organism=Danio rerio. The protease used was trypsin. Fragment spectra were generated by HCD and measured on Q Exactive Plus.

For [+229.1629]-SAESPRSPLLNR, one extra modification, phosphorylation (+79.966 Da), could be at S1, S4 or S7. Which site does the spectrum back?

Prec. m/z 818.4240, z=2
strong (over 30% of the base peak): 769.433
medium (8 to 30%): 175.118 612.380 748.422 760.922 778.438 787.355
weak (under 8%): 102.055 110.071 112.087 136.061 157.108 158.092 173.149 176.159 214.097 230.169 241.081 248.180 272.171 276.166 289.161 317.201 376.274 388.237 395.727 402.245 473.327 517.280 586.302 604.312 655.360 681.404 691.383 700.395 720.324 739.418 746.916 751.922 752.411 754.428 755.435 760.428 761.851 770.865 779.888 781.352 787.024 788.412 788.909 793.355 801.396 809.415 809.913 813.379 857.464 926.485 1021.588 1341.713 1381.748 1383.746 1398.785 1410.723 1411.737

Ion evidence (b4 at 604.312 and b6 at 857.464) fits S7, not S4. A modification at S7 accounts for b1 at 317.201, b3 at 517.280 and b4 at 604.312, whereas one at S1 does not. The residue carrying it is S7: [+229.1629]-SAESPRS[+79.9663]PLLNR.

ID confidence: confident
Fragment assignments: 102.06: E immonium, 112.09: R-NH3 immonium, 157.11: y1-H2O, 158.09: y1-NH3, 175.12: y1, 230.17: cleaved tag, 289.16: y2, 317.20: b1, 388.24: b2, 402.25: y3, 517.28: b3, 586.30: b4-H2O, 604.31: b4, 612.38: y5, 681.40: y6-H3PO4, 769.43: prec-H3PO4++, 809.42: prec-H2O++, 809.91: prec-NH3++, 857.46: b6, 926.49: b7-H3PO4, 1021.59: y9-H3PO4